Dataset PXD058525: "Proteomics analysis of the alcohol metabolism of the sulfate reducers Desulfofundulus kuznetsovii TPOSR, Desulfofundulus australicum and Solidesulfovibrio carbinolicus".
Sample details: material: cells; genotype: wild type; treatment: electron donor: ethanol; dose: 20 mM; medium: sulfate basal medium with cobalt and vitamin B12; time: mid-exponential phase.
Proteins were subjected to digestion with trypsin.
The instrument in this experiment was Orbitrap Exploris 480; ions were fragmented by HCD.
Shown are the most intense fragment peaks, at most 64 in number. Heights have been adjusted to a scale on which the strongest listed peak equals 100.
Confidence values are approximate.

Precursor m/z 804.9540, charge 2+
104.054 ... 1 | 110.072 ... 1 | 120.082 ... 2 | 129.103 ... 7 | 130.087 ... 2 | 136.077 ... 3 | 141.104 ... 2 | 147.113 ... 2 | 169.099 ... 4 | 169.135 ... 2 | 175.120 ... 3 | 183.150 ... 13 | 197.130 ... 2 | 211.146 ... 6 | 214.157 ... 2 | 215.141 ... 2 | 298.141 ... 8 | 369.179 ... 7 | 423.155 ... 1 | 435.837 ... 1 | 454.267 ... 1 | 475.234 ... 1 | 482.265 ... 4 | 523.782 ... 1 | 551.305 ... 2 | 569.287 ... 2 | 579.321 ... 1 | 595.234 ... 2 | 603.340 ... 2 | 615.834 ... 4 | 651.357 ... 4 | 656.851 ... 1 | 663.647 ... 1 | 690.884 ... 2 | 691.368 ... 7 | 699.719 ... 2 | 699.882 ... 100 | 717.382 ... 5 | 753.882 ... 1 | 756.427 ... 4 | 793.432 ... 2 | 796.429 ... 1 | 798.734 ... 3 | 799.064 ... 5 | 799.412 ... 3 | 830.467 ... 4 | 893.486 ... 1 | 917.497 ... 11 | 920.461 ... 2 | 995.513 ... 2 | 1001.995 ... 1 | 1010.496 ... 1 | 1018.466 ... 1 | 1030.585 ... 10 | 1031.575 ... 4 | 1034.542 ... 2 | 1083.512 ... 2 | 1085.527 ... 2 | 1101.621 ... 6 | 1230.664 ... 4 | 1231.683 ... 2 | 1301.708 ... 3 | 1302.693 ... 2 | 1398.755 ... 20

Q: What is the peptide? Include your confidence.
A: PIPAEALSLNKNWR 99%

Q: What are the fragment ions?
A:
  141.104 PA-28 internal
  169.099 PA internal
  175.120 y1
  183.150 a2
  211.146 b2
  298.141 PAE internal
  369.179 PAEA internal
  475.234 y3
  482.265 PAEAL internal
  551.305 y9^2+
  579.321 b6
  603.340 y4
  615.834 y10^2+
  651.357 y11^2+
  690.884 y12-18^2+
  691.368 y12-17^2+
  699.882 y12^2+
  717.382 y5
  756.427 y13^2+
  796.429 prec-17^2+
  830.467 y6
  917.497 y7
  1030.585 y8
  1101.621 y9
  1230.664 y10
  1231.683 b12-17
  1301.708 y11
  1398.755 y12

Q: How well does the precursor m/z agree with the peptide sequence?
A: With a calculated m/z of 804.9465, the error comes to +9.4 ppm.

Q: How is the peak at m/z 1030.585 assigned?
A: m/z: 1030.585 | Ion: y8 | Description: the last 8 residues (LSLNKNWR), charge 1+

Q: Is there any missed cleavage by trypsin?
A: The peptide has 1, after K11.

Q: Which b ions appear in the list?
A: b2 and b6.